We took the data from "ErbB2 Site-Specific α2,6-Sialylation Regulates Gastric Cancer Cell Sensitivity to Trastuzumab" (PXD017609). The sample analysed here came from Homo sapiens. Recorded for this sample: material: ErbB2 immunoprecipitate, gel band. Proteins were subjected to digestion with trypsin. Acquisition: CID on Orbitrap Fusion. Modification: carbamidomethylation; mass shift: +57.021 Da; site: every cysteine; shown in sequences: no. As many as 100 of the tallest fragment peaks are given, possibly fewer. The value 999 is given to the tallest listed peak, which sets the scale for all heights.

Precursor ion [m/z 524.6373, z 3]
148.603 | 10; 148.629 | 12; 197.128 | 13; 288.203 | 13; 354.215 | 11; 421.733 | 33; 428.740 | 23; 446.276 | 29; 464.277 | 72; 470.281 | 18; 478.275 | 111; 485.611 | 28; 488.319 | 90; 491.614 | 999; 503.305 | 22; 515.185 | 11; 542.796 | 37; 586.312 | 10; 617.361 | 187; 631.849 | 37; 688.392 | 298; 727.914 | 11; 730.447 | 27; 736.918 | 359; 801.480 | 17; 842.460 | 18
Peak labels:
288.203 → y2
488.319 → y4
617.361 → y5
730.447 → y6
801.480 → y7
631.849 → y10 2+
688.392 → y11 2+
736.918 → y12 2+
491.614 → y12 3+
197.128 → b2
842.460 → b7
421.733 → b7 2+
478.275 → b8 2+
542.796 → b9 2+
586.312 → b10 2+
727.914 → y12-H2O 2+
503.305 → precursor-CH4SO 3+
Leading candidate: VPIKWM[Oxidation]ALESILR [98%]
Modifications: oxidation on M6
Formula: C73H122N18O18S
Intensity explained: 91%
Backbone bonds with an ion: 9 of 12
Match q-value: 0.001
Protein: Receptor tyrosine-protein kinase erbB-2 (ERBB2, P04626)
Position in protein: 884-896
Species: Homo sapiens
Residues the ladder does not order: K4-M6, L12-R13